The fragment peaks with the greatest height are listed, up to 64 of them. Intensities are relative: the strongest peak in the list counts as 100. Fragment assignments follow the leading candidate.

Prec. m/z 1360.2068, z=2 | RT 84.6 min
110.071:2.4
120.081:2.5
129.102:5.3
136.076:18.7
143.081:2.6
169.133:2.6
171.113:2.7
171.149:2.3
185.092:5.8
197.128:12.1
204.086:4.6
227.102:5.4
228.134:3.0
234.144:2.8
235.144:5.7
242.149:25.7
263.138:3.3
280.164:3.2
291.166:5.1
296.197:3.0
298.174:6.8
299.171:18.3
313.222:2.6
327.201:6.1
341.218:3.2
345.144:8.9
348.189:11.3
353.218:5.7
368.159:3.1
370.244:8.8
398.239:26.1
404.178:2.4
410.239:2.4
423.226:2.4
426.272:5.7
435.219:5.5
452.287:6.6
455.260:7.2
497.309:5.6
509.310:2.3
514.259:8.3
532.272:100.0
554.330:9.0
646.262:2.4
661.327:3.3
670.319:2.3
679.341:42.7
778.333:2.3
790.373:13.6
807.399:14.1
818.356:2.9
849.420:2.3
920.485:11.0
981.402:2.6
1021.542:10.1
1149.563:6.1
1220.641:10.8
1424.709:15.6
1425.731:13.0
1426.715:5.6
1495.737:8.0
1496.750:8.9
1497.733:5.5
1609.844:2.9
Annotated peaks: 234.144 -> y2; 291.166 -> y3; 348.189 -> y4; 435.219 -> y5; 532.272 -> y6; 679.341 -> y7; 807.399 -> y8; 920.485 -> y9; 1021.542 -> y10; 1424.709 -> y14; 1495.737 -> y15; 143.081 -> b2; 242.149 -> b3; 341.218 -> b4; 398.239 -> b5; 497.309 -> b6; 554.330 -> b7; 129.102 -> y1-H2O; 514.259 -> y6-H2O; 661.327 -> y7-H2O; 790.373 -> y8-NH3; 313.222 -> a4; 370.244 -> a5; 171.113 -> internal AV; 185.092 -> internal PS; 327.201 -> internal AVVG; 120.081 -> imm F; 1496.750 -> y15 isotope
Candidate: AAVVGVGIDNNTLAGFAQTLQFPSGGSK (prob. 99%)
Chemical formula: C120H191N33O39 | Mass error: +0.5 ppm | Intensity explained: 65% | Organism: Drosophila melanogaster | Residues the ladder does not order: I8-L13, G15-Q18, S27-K28

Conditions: The sample was obtained from Drosophila melanogaster. Digestion enzyme: trypsin. Instrument used: Q Exactive. Fragmentation used: HCD.